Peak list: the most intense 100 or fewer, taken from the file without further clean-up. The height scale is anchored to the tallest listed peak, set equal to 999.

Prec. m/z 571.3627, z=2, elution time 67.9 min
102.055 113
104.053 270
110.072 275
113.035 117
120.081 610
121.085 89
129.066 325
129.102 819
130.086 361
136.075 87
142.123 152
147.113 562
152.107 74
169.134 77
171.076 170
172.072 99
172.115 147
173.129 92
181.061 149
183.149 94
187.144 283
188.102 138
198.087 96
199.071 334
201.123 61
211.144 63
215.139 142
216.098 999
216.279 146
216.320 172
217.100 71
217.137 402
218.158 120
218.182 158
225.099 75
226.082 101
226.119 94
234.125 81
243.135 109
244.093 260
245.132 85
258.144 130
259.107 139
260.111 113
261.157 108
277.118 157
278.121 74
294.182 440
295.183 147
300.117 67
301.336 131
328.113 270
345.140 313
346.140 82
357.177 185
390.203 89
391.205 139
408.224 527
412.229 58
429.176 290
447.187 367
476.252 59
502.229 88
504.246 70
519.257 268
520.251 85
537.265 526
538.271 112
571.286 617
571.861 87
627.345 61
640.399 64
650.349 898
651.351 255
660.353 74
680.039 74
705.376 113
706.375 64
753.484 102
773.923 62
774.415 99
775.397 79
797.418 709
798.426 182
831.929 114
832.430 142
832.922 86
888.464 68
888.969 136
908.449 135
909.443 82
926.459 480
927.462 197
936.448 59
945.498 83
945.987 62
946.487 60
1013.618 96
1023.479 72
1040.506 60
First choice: KGELLVIIEK, probability 55%
Precursor neutral mass: 1140.711 Da
Ion assignments: 102.055 (imm E), 129.102 (y1-H2O), 130.086 (y1-NH3), 147.113 (y1), 258.144 (y2-H2O), 640.399 (b6), 753.484 (b7), 1013.618 (y9)

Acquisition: The sample comes from Mus musculus. The sample: strain: C57BL/10J; extract: SDS lysate, MED FASP LysC and trypsin digest. Peptides were generated by digestion with trypsin. Acquired on Q Exactive HF with HCD.